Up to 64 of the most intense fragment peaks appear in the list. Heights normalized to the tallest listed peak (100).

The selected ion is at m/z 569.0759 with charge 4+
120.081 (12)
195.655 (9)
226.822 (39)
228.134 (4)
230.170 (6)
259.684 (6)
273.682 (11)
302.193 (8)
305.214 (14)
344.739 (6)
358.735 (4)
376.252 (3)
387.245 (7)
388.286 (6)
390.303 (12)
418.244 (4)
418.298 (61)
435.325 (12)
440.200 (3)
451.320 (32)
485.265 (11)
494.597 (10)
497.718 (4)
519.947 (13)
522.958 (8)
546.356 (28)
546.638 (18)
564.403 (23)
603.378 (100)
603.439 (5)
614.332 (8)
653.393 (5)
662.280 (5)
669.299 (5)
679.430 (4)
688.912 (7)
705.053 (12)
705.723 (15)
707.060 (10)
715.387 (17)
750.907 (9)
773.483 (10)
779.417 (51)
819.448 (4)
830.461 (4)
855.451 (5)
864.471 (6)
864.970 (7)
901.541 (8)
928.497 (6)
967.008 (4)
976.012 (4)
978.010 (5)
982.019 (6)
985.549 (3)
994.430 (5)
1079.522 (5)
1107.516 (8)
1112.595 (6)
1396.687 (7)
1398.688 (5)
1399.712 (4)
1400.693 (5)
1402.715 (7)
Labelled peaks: b3 at 603.378, b1 at 418.298, y12(2+) at 779.417, y1 at 451.320, b2 at 546.356, y2 at 564.403, y10(2+) at 715.387, whole tag at 305.214, immonium F at 120.081, a1 at 390.303, b5 at 773.483, y11(2+) at 750.907, b7 at 901.541, y14(2+) iso1 at 864.970, y7 at 1112.595, y14(2+) at 864.471, y15(2+) at 928.497, internal-PANLD(ca)L at 662.280, internal-NL at 228.134, y4 at 830.461
Match: (tmtpro)-IQGIGAGFIPANLDLK(tmtpro) + a calcium ion in place of two protons (+37.947 Da) (site open) (prob. 90%)
Precursor neutral mass: 2272.274 Da

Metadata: enzyme=trypsin. The experiment used Orbitrap Fusion Lumos as its mass spectrometer.